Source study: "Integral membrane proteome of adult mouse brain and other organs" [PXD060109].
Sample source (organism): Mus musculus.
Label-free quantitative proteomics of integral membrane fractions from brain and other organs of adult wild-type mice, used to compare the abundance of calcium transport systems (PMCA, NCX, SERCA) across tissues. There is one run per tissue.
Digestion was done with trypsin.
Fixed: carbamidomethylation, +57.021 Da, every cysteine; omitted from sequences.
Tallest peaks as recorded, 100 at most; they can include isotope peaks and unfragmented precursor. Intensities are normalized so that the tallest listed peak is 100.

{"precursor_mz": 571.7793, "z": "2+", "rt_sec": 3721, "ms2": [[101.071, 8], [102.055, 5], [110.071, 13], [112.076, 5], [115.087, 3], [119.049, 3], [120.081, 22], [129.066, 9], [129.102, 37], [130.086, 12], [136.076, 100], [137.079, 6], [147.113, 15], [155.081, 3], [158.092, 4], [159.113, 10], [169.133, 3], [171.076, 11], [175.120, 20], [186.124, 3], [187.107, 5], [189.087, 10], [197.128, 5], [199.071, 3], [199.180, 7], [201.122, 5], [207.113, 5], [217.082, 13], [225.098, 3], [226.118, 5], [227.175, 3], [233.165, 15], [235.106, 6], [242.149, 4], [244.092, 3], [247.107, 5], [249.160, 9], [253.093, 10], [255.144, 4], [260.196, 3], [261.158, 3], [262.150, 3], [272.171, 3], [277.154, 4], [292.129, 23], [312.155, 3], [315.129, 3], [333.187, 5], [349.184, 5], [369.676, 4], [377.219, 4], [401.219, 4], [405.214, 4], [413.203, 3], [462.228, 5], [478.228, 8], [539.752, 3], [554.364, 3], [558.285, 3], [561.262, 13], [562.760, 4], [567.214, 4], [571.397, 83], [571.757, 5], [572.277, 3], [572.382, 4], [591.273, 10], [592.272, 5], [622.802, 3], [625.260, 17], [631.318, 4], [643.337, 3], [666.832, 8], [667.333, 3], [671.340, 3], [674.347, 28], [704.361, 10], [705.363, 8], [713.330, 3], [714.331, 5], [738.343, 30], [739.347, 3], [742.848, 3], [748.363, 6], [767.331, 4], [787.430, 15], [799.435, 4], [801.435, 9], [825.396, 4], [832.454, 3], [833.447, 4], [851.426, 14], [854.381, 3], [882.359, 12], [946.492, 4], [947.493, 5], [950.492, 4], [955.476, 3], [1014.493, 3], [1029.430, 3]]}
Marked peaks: y1 +R = 175.120, y2 +S = 262.150, y3 +S = 349.184, y4 +E = 478.228, y5 +M[+15.9949] = 625.260, y6 +L = 738.343, y6++ = 369.676, y7 +L = 851.426, y8 +Y = 1014.493, b2 +GA = 129.066, b3 +Y = 292.129, b4 +L = 405.214, y1-NH3 = 158.092, y5-CH4SO = 561.262, y6-CH4SO = 674.347, y7-CH4SO = 787.430, y8-CH4SO = 950.492, a2 = 101.071, a4 = 377.219, imm. E = 102.055, imm. Y = 136.076, imm. Y 13C = 137.079, y6 13C = 739.347
Candidate: GAYLLM[+15.9949]ESSR (0.99)
Modifications: oxidation on M6; Precursor error: +0.3 ppm; Bond coverage: 8 of 9; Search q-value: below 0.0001; Organism: Mus musculus; Measured neutral mass: 1141.544 Da